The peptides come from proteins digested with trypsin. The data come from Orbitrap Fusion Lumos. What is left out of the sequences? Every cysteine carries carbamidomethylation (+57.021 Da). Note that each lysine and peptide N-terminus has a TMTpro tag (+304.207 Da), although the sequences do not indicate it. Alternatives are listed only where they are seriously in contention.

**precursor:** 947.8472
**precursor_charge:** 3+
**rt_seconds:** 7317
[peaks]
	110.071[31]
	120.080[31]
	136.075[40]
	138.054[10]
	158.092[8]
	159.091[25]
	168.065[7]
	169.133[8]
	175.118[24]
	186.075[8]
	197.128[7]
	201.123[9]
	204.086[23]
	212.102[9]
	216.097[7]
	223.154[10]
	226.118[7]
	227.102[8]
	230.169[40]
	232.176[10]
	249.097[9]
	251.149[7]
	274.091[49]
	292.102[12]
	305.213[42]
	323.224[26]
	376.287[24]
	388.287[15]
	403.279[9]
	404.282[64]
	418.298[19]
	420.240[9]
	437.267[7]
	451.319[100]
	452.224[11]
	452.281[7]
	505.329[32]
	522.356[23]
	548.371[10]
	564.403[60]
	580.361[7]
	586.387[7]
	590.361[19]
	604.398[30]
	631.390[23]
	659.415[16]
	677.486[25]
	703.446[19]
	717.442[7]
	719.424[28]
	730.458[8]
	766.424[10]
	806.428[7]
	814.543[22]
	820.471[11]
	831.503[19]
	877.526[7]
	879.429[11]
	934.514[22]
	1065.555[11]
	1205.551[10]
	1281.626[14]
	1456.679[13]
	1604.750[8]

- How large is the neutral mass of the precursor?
  From (m/z − 1.00728) × 3 we get 2840.520 Da.

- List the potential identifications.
  - VTVN[Deamidated]TNMTDLNDYLQHILK - 99%

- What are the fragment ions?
  110.071 [immonium H] | 136.075 [immonium Y] | 201.123 [internal-TV] | 216.097 [internal-TN] | 223.154 [internal-HI-28] | 251.149 [internal-HI] | 305.213 [intact tag] | 376.287 [a1] | 404.282 [b1] | 451.319 [y1] | 505.329 [b2] | 564.403 [y2] | 586.387 [b3-18] | 604.398 [b3] | 677.486 [y3] | 719.424 [b4] | 814.543 [y4] | 820.471 [b5] | 934.514 [b6] | 1065.555 [b7] | 1281.626 [b9]

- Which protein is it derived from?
  Coatomer subunit beta (Copb1, Q9JIF7), residues 853 to 871.

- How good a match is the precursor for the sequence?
  The m/z should be 947.8486 in theory, so the error is -1.5 ppm.

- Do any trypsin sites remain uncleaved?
  The peptide contains none.

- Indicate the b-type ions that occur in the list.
  b1, b2, b3, b4, b5, b6, b7 and b9.